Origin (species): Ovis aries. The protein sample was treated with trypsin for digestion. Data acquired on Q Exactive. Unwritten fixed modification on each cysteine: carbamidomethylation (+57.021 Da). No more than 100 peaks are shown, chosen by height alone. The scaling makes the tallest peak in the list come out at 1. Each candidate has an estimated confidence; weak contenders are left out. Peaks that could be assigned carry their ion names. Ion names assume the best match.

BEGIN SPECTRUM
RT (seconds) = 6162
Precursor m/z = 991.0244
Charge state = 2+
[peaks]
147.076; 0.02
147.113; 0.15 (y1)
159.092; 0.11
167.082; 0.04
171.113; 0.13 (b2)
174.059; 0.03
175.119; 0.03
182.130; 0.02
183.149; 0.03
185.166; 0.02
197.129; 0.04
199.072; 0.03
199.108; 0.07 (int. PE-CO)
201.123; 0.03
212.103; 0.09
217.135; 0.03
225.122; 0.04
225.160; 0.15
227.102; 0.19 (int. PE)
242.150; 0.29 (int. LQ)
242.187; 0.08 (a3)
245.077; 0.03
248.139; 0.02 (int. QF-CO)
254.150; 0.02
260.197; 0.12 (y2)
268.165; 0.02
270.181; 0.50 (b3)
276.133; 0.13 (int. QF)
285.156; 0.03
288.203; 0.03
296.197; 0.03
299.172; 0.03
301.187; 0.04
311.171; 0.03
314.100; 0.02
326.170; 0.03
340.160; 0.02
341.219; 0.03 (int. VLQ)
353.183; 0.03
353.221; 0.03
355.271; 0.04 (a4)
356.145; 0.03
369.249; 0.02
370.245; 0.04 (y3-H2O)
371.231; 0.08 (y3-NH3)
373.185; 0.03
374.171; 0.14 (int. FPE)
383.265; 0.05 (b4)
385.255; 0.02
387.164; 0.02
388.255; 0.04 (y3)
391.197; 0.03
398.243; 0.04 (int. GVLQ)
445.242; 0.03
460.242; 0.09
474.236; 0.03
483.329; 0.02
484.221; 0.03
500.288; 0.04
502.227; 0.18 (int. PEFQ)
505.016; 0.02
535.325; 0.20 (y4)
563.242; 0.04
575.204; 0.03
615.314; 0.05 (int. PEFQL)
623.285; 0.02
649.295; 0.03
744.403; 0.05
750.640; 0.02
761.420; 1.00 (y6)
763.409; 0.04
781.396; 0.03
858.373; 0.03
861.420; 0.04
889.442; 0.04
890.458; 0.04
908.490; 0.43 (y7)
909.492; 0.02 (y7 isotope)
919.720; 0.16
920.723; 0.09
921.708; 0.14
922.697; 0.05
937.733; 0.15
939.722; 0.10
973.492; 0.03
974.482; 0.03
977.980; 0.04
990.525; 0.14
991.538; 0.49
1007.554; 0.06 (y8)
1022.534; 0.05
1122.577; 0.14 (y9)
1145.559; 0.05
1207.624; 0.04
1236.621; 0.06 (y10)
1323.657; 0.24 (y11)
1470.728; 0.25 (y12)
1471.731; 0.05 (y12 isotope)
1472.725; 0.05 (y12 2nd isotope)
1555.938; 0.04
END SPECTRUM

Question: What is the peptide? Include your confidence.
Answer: {"IGVLQFSNDVFPEFQLK": "99%"}

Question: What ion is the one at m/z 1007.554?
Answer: m/z 1007.554 = y8; the last 8 residues (VFPEFQLK), charge 1+.

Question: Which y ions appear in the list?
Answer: y1, y2, y3, y4, y6, y7, y8, y9, y10, y11 and y12.